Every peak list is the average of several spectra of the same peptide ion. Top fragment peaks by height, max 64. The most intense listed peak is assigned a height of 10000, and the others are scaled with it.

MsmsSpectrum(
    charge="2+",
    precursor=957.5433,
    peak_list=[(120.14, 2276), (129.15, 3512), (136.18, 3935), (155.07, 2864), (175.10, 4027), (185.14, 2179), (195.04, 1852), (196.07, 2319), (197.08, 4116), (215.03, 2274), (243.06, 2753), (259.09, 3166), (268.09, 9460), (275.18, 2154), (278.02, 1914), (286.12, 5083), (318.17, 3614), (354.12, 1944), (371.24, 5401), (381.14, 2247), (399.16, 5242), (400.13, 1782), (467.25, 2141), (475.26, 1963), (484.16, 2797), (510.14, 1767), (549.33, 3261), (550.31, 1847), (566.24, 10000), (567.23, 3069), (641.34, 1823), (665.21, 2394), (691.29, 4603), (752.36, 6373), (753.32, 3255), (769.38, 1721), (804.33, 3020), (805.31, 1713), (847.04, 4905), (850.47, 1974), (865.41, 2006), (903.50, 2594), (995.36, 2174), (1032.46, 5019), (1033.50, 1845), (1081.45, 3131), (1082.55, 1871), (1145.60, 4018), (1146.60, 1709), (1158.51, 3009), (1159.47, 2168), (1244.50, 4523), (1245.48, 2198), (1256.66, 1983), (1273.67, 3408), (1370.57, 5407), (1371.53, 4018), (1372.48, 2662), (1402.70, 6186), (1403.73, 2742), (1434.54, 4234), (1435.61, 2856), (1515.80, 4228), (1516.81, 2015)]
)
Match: LTALLEQLEVISEAEKK - 0.99
Modifications: none
Intensity explained: 51%
Assignments:
ion	m/z
y1-H2O	129.15
b2-H2O	197.08
b2	215.03
b3-H2O	268.09
y2	275.18
b3	286.12
a4	371.24
b4-H2O	381.14
b4	399.16
b4 isotope	400.13
y4	475.26
b6	641.34
y6	691.29
b7-NH3	752.36
b7-NH3 isotope	753.32
b7	769.38
y7	804.33
y7 isotope	805.31
y15^2	850.47
b8-NH3	865.41
y8	903.50
y9	1032.46
y9 isotope	1033.50
y10	1145.60
y10 isotope	1146.60
y11-NH3	1256.66
y11	1273.67
y12	1402.70
y12 isotope	1403.73
y13	1515.80
y13 isotope	1516.81

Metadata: The sample comes from Zea mays. Fragmentation | HCD. The fragment scans are low resolution (about ±0.5 m/z).